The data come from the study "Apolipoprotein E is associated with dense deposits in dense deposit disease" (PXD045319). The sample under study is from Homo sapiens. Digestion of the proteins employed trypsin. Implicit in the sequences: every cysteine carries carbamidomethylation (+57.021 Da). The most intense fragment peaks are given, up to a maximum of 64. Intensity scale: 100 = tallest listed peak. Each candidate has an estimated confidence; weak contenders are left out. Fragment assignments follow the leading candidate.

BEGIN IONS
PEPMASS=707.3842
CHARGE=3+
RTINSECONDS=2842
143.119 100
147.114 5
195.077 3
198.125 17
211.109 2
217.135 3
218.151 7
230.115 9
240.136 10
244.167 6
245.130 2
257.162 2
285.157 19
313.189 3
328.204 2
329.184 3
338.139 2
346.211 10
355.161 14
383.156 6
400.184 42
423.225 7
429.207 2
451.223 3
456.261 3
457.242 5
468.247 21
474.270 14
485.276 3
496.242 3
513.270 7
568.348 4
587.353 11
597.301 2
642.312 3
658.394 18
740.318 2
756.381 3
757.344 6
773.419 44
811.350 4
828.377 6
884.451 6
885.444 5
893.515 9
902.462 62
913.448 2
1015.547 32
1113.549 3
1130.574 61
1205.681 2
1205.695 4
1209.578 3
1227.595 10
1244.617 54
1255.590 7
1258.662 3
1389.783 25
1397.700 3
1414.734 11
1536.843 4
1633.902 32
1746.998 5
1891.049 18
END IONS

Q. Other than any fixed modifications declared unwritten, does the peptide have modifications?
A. Modifications to report: none.

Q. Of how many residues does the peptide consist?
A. 20 amino acid residues.

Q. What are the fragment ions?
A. {"147.114": "y1", "230.115": "b2", "244.167": "y2", "568.348": "y5", "893.515": "y8", "1205.695": "y11", "1389.783": "y13", "1536.843": "y14", "1633.902": "y15", "1746.998": "y16", "1891.049": "y18"}

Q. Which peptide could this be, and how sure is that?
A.
1. TQGSLPFPSPSKPVEPLNPK (0.99)

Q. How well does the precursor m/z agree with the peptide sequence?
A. Since the calculated m/z is 707.3844, the error works out to -0.3 ppm.

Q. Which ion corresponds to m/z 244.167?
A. m/z 244.167 is labelled y2, which refers to the last 2 residues (PK), charge 1+.

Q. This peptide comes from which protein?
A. Podocin (NPHS2, Q9NP85), residues 357 to 376.